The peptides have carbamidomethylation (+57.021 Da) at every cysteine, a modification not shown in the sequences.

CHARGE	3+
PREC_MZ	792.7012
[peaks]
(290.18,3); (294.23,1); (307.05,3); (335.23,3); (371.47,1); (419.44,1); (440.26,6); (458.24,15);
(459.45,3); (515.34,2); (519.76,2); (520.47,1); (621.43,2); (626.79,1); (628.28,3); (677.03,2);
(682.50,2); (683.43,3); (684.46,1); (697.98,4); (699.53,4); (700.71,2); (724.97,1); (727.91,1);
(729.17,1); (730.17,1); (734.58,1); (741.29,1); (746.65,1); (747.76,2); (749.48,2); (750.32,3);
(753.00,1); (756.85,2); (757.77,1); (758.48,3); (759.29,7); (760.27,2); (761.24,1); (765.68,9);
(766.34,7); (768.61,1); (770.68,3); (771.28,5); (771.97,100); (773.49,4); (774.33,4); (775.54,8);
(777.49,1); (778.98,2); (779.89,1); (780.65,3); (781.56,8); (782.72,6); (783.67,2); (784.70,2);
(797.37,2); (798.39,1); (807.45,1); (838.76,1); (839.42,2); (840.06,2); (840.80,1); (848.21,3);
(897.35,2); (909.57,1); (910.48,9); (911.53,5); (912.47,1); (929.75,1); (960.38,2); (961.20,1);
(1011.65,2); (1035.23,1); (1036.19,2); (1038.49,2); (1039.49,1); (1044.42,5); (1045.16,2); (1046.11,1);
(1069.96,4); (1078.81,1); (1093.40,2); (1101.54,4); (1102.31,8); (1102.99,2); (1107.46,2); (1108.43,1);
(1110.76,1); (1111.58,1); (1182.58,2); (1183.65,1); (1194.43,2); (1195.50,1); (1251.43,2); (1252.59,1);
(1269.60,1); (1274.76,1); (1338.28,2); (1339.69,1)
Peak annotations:
mz,ion
290.18,y2 +DR
683.43,y5 +YTE
797.37,y6 +N
910.48,y7 +I
699.53,b7
1194.43,b11
781.56,b15-H2O++
684.46,y5 isotope
700.71,b7 isotope
798.39,y6 isotope
911.53,y7 isotope
1195.50,b11 isotope
Possible identities:
1. GVEAARDNM[+15.9949]FSGSKINYTEDR (99%)
Modifications: oxidation on M9; Calculated monoisotopic mass: 2375.0812 Da; Precursor error: +0.2 ppm; Cleavages seen: 6 of 20; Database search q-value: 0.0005; Protein: Glucose-6-phosphate isomerase (Gpi1, B2RXT5); Location: 76-96; Measured neutral mass: 2375.082 Da; Order not fixed by the main ion series: G1-D7, N8-S11, G12-K14, Y17-E19, D20-R21

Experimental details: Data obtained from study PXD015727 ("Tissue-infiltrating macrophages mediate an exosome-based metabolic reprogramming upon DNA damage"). Material from Mus musculus was analysed. Serum-free BMDM media (24 h) concentrated with Amicon filters, 10% SDS-PAGE, lane cut into 16 slices, in-gel trypsin digestion; nLC-ESI-MS/MS on LTQ-Orbitrap XL with Easy nLC, C18 Reprosil column, water-acetonitrile gradient. Experimental condition: run type: fraction series; material: bone marrow-derived macrophage conditioned medium; medium: serum-free medium; time: 24 hours culture; extract: SDS-PAGE gel slices, in-gel trypsin digest. Protease for the digest: trypsin. MS2 resolution: low (0.5 m/z tolerance).